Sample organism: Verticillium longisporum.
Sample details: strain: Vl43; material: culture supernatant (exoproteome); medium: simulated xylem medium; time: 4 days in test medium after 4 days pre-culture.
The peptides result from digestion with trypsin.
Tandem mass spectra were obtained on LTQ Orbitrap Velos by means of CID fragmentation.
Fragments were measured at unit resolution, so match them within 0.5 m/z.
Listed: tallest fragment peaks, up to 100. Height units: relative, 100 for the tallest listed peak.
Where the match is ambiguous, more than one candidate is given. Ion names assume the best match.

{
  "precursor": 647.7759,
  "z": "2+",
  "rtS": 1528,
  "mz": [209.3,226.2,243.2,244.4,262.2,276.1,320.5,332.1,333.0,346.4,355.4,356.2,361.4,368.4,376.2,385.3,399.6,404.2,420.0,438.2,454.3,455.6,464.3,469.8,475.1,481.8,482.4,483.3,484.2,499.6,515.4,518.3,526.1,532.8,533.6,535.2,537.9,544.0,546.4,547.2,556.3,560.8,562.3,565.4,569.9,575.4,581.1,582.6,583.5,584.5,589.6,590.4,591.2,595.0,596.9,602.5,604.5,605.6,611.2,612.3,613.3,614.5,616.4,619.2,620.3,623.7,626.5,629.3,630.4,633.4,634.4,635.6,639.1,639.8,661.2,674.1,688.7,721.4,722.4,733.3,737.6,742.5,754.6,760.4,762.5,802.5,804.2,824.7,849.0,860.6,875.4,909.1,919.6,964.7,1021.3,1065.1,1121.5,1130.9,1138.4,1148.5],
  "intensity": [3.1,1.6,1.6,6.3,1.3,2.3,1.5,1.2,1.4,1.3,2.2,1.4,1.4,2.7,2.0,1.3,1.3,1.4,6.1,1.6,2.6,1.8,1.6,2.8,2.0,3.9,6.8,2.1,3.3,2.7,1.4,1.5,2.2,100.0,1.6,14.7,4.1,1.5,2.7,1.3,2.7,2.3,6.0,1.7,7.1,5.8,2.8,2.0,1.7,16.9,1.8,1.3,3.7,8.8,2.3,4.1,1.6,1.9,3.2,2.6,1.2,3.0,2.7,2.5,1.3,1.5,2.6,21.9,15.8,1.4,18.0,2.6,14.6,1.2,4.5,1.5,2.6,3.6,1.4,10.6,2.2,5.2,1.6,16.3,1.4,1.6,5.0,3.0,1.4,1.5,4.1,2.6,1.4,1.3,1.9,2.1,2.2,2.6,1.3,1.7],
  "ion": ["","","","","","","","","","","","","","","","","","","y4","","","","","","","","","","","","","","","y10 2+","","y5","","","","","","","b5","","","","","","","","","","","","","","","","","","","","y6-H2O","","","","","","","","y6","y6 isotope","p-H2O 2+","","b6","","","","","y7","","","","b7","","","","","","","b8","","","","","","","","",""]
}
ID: DDPM[Dioxidation]AVVDSDAK
Probability correct: 90%
Modified residues: dioxidation on M4; Precursor mass error: -1.7 ppm; Intensity explained: 44%; Cleavages seen: 5 of 11; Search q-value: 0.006; Measured neutral mass: 1293.537 Da